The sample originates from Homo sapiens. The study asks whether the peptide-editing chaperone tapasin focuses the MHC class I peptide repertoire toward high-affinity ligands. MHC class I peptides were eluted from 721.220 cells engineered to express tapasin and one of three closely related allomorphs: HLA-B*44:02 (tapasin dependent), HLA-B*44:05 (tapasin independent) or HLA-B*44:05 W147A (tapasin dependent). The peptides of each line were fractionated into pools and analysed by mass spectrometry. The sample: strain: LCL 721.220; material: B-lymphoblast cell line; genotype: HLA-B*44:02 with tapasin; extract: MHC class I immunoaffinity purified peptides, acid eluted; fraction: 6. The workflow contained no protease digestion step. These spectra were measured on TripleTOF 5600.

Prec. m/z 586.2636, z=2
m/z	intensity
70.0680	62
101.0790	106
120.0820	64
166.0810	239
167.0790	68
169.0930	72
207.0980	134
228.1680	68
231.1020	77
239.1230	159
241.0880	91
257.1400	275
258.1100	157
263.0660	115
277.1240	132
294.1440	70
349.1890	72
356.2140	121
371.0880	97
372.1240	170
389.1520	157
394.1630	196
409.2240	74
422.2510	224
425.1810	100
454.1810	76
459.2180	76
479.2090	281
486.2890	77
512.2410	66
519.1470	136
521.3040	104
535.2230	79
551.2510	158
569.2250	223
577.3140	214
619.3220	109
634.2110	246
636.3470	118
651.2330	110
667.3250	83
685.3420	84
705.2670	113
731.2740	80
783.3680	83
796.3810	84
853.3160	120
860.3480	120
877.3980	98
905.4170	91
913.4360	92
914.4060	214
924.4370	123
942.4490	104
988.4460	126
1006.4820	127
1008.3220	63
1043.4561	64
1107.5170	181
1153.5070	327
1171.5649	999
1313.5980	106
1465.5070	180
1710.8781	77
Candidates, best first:
  QEMM(ox)DVKQF 0.90
PTMs: oxidation on M4; Elemental formula: C49H78N12O17S2; Theoretical neutral mass: 1170.5049 Da; Intensity explained: 15%; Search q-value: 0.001; Protein's organism: Homo sapiens; Observed mass: 1170.513 Da; Order not shown by the fragments: V6-K7, Q8-F9
Matched peaks: 120.0820: immonium F; 258.1100: b2; 294.1440: y2; 372.1240: b3-17; 389.1520: b3; 521.3040: y4; 636.3470: y5; 783.3680: y6; 860.3480: b7-18; 914.4060: y7; 1043.4561: y8